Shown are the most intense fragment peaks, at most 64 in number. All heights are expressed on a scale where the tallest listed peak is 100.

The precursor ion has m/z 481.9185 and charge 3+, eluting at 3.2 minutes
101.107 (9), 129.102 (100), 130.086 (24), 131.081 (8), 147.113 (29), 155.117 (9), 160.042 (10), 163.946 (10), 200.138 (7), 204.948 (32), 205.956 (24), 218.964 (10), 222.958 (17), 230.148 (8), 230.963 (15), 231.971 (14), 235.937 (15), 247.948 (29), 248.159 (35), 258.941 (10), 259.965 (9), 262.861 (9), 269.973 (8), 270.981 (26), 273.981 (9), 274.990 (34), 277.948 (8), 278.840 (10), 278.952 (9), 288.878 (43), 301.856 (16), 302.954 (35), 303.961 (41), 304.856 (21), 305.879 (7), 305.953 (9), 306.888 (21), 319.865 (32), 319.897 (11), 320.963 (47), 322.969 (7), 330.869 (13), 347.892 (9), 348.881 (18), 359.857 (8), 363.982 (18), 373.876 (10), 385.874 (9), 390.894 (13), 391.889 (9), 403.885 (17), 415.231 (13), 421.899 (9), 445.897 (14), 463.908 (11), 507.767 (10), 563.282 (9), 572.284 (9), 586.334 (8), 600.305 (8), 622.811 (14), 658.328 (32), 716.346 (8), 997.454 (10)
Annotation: 129.10 = y1-18, 248.16 = y2, 658.33 = y13^2, 147.11 = y1, 130.09 = y1-17, 622.81 = y12^2, 507.77 = y10^2, 563.28 = y11-18^2, 572.28 = y11^2, 101.11 = a1, 716.35 = y7, 230.15 = y2-18, 200.14 = b2
Top candidate: KATEAARPQGGETK [probable, 90%]
Modifications: none
Formula: C59H102N20O22
Intensity explained: 27%
Cleavages seen: 7 of 13
Taxon: Nitrospira moscoviensis
Observed mass: 1442.734 Da
Stretches of unproven order: A5-R7, P8-E12

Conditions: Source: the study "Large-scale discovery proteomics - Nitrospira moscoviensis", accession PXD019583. Organism of origin: Nitrospira moscoviensis. Conditions of this sample: run type: fraction series; strain: M-1; genome: NZ_CP011801.1; material: cells; medium: NOB mineral salts medium with nitrite; setting: membrane bioreactor, steady state; extract: soluble protein fraction, high pH reversed-phase fractionated; fraction: high pH fraction 1. The protein sample was treated with trypsin for digestion. Acquisition was done on Q Exactive.